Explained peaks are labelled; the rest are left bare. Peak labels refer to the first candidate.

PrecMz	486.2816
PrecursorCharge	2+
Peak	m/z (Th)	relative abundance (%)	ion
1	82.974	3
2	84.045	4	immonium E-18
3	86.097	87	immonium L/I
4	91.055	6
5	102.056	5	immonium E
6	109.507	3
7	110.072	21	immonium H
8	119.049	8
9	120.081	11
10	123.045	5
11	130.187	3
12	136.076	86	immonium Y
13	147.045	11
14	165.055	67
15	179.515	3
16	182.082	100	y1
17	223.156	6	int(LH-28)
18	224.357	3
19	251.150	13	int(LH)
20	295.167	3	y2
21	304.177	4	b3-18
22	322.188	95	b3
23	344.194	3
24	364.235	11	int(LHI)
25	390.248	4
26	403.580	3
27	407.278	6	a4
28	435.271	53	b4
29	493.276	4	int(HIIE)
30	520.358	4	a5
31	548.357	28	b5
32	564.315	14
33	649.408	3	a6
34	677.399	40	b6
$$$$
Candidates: {"ALHIIELY": 0.98}
Elemental formula: C47H74N10O12; Theoretical neutral mass: 970.5488 Da; Mass error: -0.1 ppm; Intensity explained: 80%; Backbone bonds with an ion: 5 of 7; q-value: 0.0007; Taxon: Verticillium dahliae; Termini: one end was not made by the enzyme

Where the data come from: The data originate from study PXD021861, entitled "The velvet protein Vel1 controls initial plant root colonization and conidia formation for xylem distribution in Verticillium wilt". Organism(s): Verticillium dahliae JR2. Sample conditions: strain: JR2; material: mycelium; medium: potato dextrose medium; time: 72 h growth; extract: GFP-Trap affinity pull-down. The digest was prepared with trypsin. The mass spectrometer was Q Exactive HF. The software merged each recognised isotope cluster into one peak at charge 1.